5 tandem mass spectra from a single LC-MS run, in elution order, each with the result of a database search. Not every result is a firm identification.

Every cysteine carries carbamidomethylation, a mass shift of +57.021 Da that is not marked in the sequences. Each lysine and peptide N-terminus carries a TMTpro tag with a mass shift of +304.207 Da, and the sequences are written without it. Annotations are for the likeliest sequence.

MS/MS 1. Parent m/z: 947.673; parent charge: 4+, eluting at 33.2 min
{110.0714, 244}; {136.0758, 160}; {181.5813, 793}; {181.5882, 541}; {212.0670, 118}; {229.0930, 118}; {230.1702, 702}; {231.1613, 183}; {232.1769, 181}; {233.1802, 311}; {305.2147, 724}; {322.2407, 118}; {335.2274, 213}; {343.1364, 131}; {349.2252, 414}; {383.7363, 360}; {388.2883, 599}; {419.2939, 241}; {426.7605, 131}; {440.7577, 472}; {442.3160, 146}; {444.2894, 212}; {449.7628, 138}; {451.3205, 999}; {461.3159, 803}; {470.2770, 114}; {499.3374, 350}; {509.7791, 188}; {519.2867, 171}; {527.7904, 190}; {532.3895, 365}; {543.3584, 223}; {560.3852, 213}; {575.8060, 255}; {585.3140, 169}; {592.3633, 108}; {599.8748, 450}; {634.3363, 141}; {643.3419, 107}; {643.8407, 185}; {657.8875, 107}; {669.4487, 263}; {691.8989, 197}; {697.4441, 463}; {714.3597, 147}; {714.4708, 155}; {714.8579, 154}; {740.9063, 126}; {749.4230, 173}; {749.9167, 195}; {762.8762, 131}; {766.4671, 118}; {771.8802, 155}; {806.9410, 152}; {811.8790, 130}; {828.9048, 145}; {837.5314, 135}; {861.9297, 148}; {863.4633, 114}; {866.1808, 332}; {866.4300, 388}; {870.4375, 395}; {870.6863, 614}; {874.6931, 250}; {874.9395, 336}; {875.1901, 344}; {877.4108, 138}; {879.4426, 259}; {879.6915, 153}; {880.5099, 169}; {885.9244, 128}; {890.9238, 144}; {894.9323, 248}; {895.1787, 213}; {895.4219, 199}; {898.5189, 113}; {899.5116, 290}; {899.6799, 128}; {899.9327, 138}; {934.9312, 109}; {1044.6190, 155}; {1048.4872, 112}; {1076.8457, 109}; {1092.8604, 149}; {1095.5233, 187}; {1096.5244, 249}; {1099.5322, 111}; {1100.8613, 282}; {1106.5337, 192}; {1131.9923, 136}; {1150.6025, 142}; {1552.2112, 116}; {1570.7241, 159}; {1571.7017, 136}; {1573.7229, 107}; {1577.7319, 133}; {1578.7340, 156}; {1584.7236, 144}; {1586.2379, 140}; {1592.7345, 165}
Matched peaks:
| m/z | ion |
|---|---|
| 451.32 | y1 +K |
| 442.32 | y2++ +K |
| 499.34 | y3++ +N |
| 599.87 | y5++ +SN |
| 461.32 | b1 +R |
| 231.16 | b1++ |
| 560.39 | b2 +V |
| 697.44 | b3 +H |
| 349.23 | b3++ |
| 691.90 | y7-H3PO4++ |
| 543.36 | b2-NH3 |
| 766.47 | b4-H3PO4 |
| 383.74 | b4-H3PO4++ |
| 880.51 | b5-H3PO4 |
| 440.76 | b5-H3PO4++ |
| 1048.49 | b6-NH3 |
| 527.79 | b7-H3PO4++ |
| 532.39 | a2 |
| 669.45 | a3 |
| 343.14 | int NNN |
| 110.07 | imm H |
| 136.08 | imm Y |
| 305.21 | whole tag |
Best candidate: RVHS[Phospho]NSSNY[Phospho]NNNNNNNS[Phospho]DSNNKK
Chance of being right: 0.25
Runners-up: RVHSNSS[Phospho]NY[Phospho]NNNNNNNS[Phospho]DSNNKK, probability 0.20; RVHSNS[Phospho]SNY[Phospho]NNNNNNNS[Phospho]DSNNKK, probability 0.10; RVHS[Phospho]NSS[Phospho]NY[Phospho]NNNNNNNSDSNNKK, probability 0.05
The site of the modification is ambiguous.

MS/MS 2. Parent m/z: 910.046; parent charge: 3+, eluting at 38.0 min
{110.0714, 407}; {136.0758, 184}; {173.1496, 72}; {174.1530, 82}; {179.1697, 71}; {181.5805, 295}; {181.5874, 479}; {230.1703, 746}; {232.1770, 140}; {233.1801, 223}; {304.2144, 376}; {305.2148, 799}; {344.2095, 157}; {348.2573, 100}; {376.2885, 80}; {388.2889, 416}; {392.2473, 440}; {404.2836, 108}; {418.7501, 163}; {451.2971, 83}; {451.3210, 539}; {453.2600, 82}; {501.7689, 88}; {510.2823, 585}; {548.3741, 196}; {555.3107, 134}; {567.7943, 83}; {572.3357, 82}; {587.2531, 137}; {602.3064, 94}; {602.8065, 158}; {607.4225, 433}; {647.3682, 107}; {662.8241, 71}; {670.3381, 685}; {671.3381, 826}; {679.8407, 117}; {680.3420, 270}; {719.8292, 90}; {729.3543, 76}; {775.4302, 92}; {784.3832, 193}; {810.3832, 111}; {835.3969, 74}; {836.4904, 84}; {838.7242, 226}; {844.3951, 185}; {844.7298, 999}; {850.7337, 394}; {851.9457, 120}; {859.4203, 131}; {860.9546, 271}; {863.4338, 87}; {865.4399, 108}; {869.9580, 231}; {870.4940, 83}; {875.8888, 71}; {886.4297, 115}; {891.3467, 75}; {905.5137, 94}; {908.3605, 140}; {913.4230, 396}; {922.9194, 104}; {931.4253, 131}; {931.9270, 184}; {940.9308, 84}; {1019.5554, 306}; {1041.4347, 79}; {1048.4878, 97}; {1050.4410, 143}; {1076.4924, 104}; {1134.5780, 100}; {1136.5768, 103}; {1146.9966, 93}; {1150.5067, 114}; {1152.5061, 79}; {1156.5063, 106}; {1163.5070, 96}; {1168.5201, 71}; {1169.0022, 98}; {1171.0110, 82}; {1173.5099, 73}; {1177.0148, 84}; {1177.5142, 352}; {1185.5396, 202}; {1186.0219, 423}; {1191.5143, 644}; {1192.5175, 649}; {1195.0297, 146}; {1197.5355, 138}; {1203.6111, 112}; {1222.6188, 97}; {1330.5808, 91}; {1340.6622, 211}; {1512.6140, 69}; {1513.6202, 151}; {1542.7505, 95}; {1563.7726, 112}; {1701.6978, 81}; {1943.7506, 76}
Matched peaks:
| m/z | ion |
|---|---|
| 451.32 | y1 +K |
| 607.42 | y2 +R |
| 304.21 | y2++ |
| 836.49 | y4 +ND |
| 418.75 | y4++ |
| 1943.75 | y12 |
| 392.25 | b1 +S |
| 555.31 | b2 +Y |
| 670.34 | b3 +D |
| 784.38 | b4 +N |
| 913.42 | b5 +E |
| 1076.49 | b6 +Y |
| 1191.51 | b7 +D |
| 905.51 | y5-H3PO4 |
| 453.26 | y5-H3PO4++ |
| 1019.56 | y6-H3PO4 |
| 510.28 | y6-H3PO4++ |
| 1134.58 | y7-H3PO4 |
| 567.79 | y7-H3PO4++ |
| 719.83 | y9-H3PO4++ |
| 1173.51 | b7-H2O |
| 1512.61 | b10-H3PO4 |
| 1048.49 | a6 |
| 110.07 | imm H |
| 136.08 | imm Y |
| 305.21 | whole tag |
| 671.34 | b3 13C |
| 1192.52 | b7 13C |
| 1513.62 | b10-H3PO4 13C |
Best candidate: SYDNEYDHS[Phospho]DNS[Phospho]NDRK selected as M+1
Chance of being right: 0.99

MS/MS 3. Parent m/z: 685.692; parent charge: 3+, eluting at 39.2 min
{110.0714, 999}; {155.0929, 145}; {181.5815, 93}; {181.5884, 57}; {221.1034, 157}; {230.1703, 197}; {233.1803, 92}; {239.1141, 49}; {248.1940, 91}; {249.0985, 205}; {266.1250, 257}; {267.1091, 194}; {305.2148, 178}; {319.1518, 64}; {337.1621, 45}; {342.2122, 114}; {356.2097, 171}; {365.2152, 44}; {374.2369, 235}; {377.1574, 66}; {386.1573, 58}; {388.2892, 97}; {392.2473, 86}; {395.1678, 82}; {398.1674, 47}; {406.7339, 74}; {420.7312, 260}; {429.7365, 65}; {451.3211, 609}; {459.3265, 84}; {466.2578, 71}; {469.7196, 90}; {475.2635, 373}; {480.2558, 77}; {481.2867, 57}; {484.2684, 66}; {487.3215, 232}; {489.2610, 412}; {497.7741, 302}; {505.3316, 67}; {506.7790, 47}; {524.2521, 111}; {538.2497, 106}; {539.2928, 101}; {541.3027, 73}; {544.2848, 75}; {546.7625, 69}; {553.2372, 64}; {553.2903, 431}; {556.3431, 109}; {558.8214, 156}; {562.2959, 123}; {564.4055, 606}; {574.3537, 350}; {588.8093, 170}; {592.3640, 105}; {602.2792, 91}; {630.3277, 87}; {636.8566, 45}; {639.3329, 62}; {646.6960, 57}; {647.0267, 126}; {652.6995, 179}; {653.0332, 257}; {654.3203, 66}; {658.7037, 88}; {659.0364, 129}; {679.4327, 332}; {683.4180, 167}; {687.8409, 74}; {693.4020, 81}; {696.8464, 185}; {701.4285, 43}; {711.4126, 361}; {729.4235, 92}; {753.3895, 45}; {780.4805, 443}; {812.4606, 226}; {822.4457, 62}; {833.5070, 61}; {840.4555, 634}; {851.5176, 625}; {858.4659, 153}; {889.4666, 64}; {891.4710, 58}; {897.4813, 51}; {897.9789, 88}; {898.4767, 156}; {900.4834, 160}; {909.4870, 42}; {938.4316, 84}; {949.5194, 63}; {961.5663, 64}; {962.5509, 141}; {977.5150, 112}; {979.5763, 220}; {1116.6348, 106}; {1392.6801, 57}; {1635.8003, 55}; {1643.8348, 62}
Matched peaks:
| m/z | ion |
|---|---|
| 451.32 | y1 +K |
| 564.41 | y2 +L |
| 679.43 | y3 +D |
| 780.48 | y4 +T |
| 851.52 | y5 +A |
| 979.58 | y6 +Q |
| 1116.63 | y7 +H |
| 558.82 | y7++ |
| 392.25 | b1 +S |
| 505.33 | b2 +I |
| 938.43 | b5 +S[Phospho]HE |
| 469.72 | b5++ |
| 538.25 | b6++ +H |
| 602.28 | b7++ +Q |
| 833.51 | y5-H2O |
| 961.57 | y6-H2O |
| 962.55 | y6-NH3 |
| 481.29 | y6-H2O++ |
| 487.32 | b2-H2O |
| 574.35 | b3-H3PO4 |
| 654.32 | b3-H2O |
| 711.41 | b4-H3PO4 |
| 356.21 | b4-H3PO4++ |
| 840.46 | b5-H3PO4 |
| 420.73 | b5-H3PO4++ |
| 977.52 | b6-H3PO4 |
| 489.26 | b6-H3PO4++ |
| 553.29 | b7-H3PO4++ |
| 588.81 | b8-H3PO4++ |
| 639.33 | b9-H3PO4++ |
| 1392.68 | b10-H3PO4 |
| 696.85 | b10-H3PO4++ |
| 753.39 | b11-H3PO4++ |
| 652.70 | p-H3PO4+++ |
| 239.11 | int HE-CO |
| 249.10 | int HE-H2O |
| 266.13 | int HQ |
| 267.11 | int HE |
| 337.16 | int HQA |
| 377.16 | int EHQ-H2O |
| 395.17 | int EHQ |
| 110.07 | imm H |
| 305.21 | whole tag |
| 653.03 | p-H3PO4+++ 13C |
Best candidate: SIS[Phospho]HEHQATDLK selected as M+1
Chance of being right: 0.70
Runners-up: S[Phospho]ISHEHQATDLK selected as M+1, probability 0.30
The site of the modification is ambiguous.

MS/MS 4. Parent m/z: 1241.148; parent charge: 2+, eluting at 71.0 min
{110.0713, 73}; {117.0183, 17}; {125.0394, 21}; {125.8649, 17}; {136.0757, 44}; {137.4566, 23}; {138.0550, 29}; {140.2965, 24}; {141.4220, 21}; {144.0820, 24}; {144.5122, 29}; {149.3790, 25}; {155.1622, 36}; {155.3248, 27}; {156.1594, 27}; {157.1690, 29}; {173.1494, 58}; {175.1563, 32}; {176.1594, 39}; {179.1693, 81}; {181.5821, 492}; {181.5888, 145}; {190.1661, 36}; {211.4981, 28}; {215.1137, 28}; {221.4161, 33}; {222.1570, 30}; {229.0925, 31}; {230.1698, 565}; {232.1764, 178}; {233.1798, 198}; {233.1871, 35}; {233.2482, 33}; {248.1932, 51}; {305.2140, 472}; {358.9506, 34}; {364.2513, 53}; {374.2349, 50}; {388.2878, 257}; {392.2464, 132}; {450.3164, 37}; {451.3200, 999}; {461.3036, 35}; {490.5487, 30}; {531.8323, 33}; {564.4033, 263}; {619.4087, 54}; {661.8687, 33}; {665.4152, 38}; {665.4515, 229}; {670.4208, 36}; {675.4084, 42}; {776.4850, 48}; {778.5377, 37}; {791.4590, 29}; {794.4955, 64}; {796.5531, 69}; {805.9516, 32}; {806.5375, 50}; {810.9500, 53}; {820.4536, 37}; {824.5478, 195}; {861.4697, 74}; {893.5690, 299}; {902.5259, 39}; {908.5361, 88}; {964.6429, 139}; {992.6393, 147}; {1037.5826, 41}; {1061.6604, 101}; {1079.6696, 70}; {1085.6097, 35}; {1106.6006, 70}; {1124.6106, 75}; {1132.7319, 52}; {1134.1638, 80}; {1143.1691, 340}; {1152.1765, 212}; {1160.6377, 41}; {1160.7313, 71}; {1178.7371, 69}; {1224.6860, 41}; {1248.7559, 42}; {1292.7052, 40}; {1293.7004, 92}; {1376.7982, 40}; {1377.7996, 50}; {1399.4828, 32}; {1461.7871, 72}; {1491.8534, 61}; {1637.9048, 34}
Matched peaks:
| m/z | ion |
|---|---|
| 451.32 | y1 +K |
| 564.40 | y2 +I |
| 665.45 | y3 +T |
| 794.50 | y4 +E |
| 908.54 | y5 +N |
| 1037.58 | y6 +E |
| 392.25 | b1 +S |
| 824.55 | b2 +K |
| 776.49 | y4-H2O |
| 1106.60 | y7-H3PO4 |
| 1292.71 | y9-H3PO4 |
| 806.54 | b2-H2O |
| 893.57 | b3-H3PO4 |
| 992.64 | b4-H3PO4 |
| 1079.67 | b5-H3PO4 |
| 1178.74 | b6-H3PO4 |
| 364.25 | a1 |
| 796.55 | a2 |
| 305.21 | whole tag |
| 1293.70 | y9-H3PO4 13C |
Best candidate: SKS[Phospho]VSVS[Phospho]ENETIK selected as M+1
Chance of being right: 0.90
Runners-up: SKSVS[Phospho]VS[Phospho]ENETIK selected as M+1, probability 0.05
The site of the modification is ambiguous.

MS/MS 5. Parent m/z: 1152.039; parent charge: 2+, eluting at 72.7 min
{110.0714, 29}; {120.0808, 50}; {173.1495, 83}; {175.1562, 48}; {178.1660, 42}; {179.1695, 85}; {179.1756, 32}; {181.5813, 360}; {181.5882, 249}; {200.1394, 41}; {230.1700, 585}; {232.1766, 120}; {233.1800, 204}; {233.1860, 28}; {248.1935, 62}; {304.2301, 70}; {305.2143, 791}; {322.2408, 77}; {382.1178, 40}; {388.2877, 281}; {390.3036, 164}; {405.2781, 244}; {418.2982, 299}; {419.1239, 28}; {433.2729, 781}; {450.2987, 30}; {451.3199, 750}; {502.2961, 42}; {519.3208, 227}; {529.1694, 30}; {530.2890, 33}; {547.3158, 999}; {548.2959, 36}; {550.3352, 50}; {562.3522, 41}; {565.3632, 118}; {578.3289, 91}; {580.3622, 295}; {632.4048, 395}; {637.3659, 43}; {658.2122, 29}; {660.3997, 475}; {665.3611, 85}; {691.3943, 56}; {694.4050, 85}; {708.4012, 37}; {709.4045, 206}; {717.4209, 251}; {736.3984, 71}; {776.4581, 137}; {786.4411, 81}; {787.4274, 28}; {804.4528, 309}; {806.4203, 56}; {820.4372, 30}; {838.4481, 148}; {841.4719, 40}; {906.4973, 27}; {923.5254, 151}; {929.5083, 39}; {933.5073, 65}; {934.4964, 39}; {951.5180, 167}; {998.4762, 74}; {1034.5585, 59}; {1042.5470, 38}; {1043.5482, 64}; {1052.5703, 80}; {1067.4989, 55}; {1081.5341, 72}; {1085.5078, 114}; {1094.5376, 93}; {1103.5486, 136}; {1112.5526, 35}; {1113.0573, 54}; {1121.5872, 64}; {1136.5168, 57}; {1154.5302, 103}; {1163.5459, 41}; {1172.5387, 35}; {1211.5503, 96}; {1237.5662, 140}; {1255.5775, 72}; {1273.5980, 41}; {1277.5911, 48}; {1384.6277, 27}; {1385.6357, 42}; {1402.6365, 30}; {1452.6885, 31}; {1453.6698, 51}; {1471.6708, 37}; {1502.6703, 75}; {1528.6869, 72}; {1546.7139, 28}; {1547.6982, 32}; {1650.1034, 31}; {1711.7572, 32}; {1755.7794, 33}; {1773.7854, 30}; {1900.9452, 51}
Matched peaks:
| m/z | ion |
|---|---|
| 451.32 | y1 +K |
| 565.36 | y2 +N |
| 694.41 | y3 +E |
| 841.47 | y4 +F |
| 1042.55 | y6 +NS |
| 418.30 | b1 +L |
| 578.33 | b2 +C |
| 665.36 | b3 +S |
| 736.40 | b4 +A |
| 390.30 | a1 |
| 550.34 | a2 |
| 637.37 | a3 |
| 708.40 | a4 |
| 120.08 | imm F |
| 305.21 | whole tag |
| 709.40 | a4 13C |
| 1043.55 | y6 13C |
Best candidate: LCSAS[Phospho]QNDNSFENK selected as M+1
Chance of being right: 0.85

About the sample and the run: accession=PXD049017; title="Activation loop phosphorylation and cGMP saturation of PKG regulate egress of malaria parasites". Species of origin: Plasmodium falciparum 3D7. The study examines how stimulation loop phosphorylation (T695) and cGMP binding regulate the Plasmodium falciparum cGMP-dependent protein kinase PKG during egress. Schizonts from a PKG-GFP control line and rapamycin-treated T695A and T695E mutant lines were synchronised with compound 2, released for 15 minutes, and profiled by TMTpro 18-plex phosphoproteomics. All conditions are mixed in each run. Saponin-lysed schizonts, urea extraction, LysC/trypsin digestion, TMTpro 18-plex labelling, SMOAC (TiO2 and Fe-NTA) phosphopeptide enrichment, high-pH reversed-phase fractionation; nanoLC on 50 cm EASY-Spray column, Orbitrap DDA with HCD MS2 and SPS MS3. The sample: strain: 3D7; material: schizonts; treatment: compound 2 for 2 h then washout for 15 min; extract: phosphopeptides (SMOAC TiO2 and Fe-NTA), high pH reversed-phase fraction; tmt mix: PKG-GFP control, pkg T695A and pkg T695E lines (rapamycin treated), 3 biological x 2 technical replicates; fraction: 4. Cleaved with trypsin. Acquired on Orbitrap Eclipse with HCD.